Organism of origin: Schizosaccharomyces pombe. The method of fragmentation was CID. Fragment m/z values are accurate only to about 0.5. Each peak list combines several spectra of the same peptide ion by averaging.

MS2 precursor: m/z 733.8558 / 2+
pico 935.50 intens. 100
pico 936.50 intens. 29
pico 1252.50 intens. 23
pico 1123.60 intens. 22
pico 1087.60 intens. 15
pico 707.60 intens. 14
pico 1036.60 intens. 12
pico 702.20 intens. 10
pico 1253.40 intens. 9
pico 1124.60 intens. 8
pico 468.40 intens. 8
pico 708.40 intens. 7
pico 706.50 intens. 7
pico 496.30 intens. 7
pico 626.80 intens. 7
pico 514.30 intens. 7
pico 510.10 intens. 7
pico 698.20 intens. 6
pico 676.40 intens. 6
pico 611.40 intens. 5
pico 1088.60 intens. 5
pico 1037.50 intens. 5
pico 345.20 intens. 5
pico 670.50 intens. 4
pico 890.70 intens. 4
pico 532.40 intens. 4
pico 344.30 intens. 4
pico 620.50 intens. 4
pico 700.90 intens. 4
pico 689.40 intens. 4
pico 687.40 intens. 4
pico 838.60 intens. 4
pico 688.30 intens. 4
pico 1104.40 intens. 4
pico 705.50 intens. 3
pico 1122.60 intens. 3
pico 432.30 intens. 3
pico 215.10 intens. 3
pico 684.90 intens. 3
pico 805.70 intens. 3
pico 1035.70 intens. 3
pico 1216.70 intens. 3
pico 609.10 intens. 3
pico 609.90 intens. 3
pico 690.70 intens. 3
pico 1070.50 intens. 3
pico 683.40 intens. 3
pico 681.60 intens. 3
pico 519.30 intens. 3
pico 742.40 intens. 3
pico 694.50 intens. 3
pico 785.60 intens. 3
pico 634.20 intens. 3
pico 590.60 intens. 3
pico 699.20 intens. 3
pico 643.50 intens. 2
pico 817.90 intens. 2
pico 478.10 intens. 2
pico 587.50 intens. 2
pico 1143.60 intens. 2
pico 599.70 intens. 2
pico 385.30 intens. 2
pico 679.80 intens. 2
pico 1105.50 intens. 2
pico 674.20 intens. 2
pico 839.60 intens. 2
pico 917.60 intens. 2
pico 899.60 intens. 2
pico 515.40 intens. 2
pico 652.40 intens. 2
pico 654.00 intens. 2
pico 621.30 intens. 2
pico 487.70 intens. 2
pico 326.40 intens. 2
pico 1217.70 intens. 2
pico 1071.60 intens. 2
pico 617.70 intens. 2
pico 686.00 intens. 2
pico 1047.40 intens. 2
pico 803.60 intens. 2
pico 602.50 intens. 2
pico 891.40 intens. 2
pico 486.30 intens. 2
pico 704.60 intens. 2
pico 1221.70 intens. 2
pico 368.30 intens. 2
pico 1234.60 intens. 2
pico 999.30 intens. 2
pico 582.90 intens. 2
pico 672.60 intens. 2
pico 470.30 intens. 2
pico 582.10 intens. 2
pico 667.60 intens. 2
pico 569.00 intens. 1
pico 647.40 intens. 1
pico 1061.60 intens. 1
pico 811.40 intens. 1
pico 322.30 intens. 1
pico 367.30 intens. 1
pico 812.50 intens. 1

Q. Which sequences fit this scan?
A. TLESTPMSTSSPTK
Chance of being right: 0.99
Not ruled out: -

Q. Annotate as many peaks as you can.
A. 345.20 (y3); 432.30 (y4); 519.30 (y5); 620.50 (y6); 707.60 (y7); 935.50 (y9); 1036.60 (y10); 1123.60 (y11); 1252.50 (y12); 215.10 (b2); 344.30 (b3); 532.40 (b5); 1035.70 (b10); 1122.60 (b11); 689.40 (y7-H2O); 514.30 (b5-H2O); 611.40 (b6-H2O); 742.40 (b7-H2O); 515.40 (b5-H2O+i); 708.40 (y7+i); 936.50 (y9+i); 1037.50 (y10+i); 1124.60 (y11+i); 1253.40 (y12+i)

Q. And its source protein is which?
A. UDP-glucose:glycoprotein glucosyltransferase (gpt1, Q09140), residues 849 to 862.

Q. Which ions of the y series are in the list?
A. y3, y4, y5, y6, y7, y9, y10, y11 and y12.

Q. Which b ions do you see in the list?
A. b2, b3, b5, b10 and b11.

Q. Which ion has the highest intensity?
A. m/z 935.50 represents y9, namely the last 9 residues (PMSTSSPTK), charge 1+.